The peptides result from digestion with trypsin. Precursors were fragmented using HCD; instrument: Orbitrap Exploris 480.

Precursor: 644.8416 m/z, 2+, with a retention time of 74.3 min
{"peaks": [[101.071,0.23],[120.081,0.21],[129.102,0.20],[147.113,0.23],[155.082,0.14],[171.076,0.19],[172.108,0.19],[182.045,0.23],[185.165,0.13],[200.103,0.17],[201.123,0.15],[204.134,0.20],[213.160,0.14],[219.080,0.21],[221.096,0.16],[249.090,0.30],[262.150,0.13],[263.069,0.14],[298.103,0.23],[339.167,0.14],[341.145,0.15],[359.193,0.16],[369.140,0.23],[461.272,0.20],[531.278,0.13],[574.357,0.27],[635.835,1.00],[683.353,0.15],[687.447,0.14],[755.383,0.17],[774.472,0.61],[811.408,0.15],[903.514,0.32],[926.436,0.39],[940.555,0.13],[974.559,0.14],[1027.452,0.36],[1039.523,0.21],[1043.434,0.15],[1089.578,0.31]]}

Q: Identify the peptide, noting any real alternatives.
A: QADAESIINSLK 0.99

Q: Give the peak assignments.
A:
635.84: p-H2O(2+)
774.47: y7
903.51: y8
1089.58: y10
574.36: y5
298.10: b3-NH3
147.11: y1
101.07: a1
369.14: b4-NH3
461.27: y4
129.10: y1-H2O
172.11: a2
200.10: b2
201.12: int. SI
687.45: y6
974.56: y9
Another precursor seems to contribute: M[Oxidation]TIDQFNFAGK (2+, m/z 644.30): y2 204.13, b2 249.09, y6 683.35, y7 811.41, y8 926.44, y9 1039.52